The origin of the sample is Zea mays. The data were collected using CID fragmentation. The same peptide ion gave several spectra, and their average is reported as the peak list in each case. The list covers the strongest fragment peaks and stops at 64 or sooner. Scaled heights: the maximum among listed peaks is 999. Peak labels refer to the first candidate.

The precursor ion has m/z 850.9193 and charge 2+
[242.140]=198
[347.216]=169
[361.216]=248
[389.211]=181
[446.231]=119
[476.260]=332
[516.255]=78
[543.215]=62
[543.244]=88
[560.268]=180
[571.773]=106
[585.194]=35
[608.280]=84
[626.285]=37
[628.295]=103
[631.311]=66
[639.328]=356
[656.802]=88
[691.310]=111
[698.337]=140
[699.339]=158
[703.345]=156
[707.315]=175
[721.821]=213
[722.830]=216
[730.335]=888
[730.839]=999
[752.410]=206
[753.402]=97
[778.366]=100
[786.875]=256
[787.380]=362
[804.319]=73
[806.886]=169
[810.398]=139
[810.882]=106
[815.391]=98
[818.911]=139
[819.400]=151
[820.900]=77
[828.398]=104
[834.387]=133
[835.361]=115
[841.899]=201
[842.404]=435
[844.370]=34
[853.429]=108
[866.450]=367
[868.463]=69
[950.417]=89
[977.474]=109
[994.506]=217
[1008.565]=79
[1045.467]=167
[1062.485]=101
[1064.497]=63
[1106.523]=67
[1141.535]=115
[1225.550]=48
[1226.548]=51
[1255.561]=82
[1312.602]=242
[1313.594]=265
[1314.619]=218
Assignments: b3 = 242.140, y3 = 347.216, a4 = 361.216, b4 = 389.211, b5 = 446.231, y4 = 476.260, b6-NH3 = 543.244, b6 = 560.268, y10²⁺ = 628.295, y5 = 639.328, y11²⁺ = 656.802, y12-CH4SO²⁺ = 698.337, b7 = 707.315, y12-NH3²⁺ = 721.821, y12²⁺ = 730.335, y12²⁺ iso1 = 730.839, y6 = 752.410, y6 iso1 = 753.402, y13-NH3²⁺ = 778.366, y13²⁺ = 786.875, y13²⁺ iso1 = 787.380, y14-NH3²⁺ = 806.886, y14²⁺ = 815.391, prec-CH4SO²⁺ = 818.911, prec-CH4SO²⁺ iso1 = 819.400, b8 = 835.361, prec-H2O²⁺ = 841.899, prec-NH3²⁺ = 842.404, y7 = 866.450, y8-NH3 = 977.474, y8 = 994.506, b10-NH3 = 1045.467, b10 = 1062.485, y9 = 1141.535, b11 = 1225.550, b11 iso1 = 1226.548, y10 = 1255.561, y11 = 1312.602, y11 iso1 = 1313.594, y11 iso2 = 1314.619
Peptide matches:
- AGIFGNM[+15.9949]QNLYETVK - very strong
Elemental formula: C75H117N19O24S; Intensity explained: 80%; Backbone bonds with an ion: 12 of 14; Residues whose order the peaks leave open: T13-K15